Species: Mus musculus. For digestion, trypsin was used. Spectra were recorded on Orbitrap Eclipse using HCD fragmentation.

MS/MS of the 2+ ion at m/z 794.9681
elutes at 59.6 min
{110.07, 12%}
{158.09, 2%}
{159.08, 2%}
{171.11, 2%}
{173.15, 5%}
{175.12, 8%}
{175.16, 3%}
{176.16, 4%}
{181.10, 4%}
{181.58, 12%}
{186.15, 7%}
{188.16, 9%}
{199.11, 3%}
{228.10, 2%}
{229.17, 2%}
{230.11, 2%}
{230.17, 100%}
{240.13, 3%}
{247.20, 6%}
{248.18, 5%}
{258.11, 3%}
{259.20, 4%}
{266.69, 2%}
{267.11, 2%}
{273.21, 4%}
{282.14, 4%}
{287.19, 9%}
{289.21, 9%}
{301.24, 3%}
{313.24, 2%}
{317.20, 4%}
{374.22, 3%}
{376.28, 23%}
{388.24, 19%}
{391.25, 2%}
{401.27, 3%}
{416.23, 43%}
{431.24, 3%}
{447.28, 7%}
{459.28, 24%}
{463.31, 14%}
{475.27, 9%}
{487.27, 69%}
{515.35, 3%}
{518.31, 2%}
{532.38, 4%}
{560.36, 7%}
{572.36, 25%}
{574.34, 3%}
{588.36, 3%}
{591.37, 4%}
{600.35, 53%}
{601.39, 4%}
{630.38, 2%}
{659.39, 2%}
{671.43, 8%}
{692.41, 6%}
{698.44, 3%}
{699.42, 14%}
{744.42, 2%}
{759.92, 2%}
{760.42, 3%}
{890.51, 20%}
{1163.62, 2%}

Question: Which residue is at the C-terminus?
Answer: K = lysine.

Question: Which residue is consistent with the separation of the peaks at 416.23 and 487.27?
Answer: The residue mass of alanine (A) is 71.04, which matches the gap of 71.04.

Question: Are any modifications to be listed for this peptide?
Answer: Yes. The peptide carries the following: a TMT 6/10/11-plex tag on the N-terminus and a TMT 6/10/11-plex tag on K11.

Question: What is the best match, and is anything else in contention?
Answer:
1. (+229.16)-GEALVPTTQSK(+229.16) - very strong

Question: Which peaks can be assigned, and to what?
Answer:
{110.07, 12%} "unknown"
{158.09, 2%} "unknown"
{159.08, 2%} "unknown"
{171.11, 2%} "internal-PT-28"
{173.15, 5%} "unknown"
{175.12, 8%} "unknown"
{175.16, 3%} "unknown"
{176.16, 4%} "unknown"
{181.10, 4%} "internal-PT-18"
{181.58, 12%} "unknown"
{186.15, 7%} "unknown"
{188.16, 9%} "unknown"
{199.11, 3%} "internal-PT"
{228.10, 2%} "unknown"
{229.17, 2%} "unknown"
{230.11, 2%} "internal-TQ"
{230.17, 100%} "tag ion"
{240.13, 3%} "unknown"
{247.20, 6%} "unknown"
{248.18, 5%} "unknown"
{258.11, 3%} "unknown"
{259.20, 4%} "a1"
{266.69, 2%} "unknown"
{267.11, 2%} "unknown"
{273.21, 4%} "unknown"
{282.14, 4%} "unknown"
{287.19, 9%} "b1"
{289.21, 9%} "unknown"
{301.24, 3%} "unknown"
{313.24, 2%} "unknown"
{317.20, 4%} "unknown"
{374.22, 3%} "unknown"
{376.28, 23%} "y1"
{388.24, 19%} "a2"
{391.25, 2%} "unknown"
{401.27, 3%} "unknown"
{416.23, 43%} "b2"
{431.24, 3%} "unknown"
{447.28, 7%} "unknown"
{459.28, 24%} "a3"
{463.31, 14%} "y2"
{475.27, 9%} "unknown"
{487.27, 69%} "b3"
{515.35, 3%} "unknown"
{518.31, 2%} "unknown"
{532.38, 4%} "unknown"
{560.36, 7%} "unknown"
{572.36, 25%} "a4"
{574.34, 3%} "y3-17"
{588.36, 3%} "unknown"
{591.37, 4%} "y3"
{600.35, 53%} "b4"
{601.39, 4%} "unknown"
{630.38, 2%} "unknown"
{659.39, 2%} "unknown"
{671.43, 8%} "a5"
{692.41, 6%} "y4"
{698.44, 3%} "unknown"
{699.42, 14%} "b5"
{744.42, 2%} "unknown"
{759.92, 2%} "unknown"
{760.42, 3%} "unknown"
{890.51, 20%} "y6"
{1163.62, 2%} "unknown"

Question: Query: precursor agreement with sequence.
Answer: Theoretical m/z 794.9692; mass error -1.3 ppm.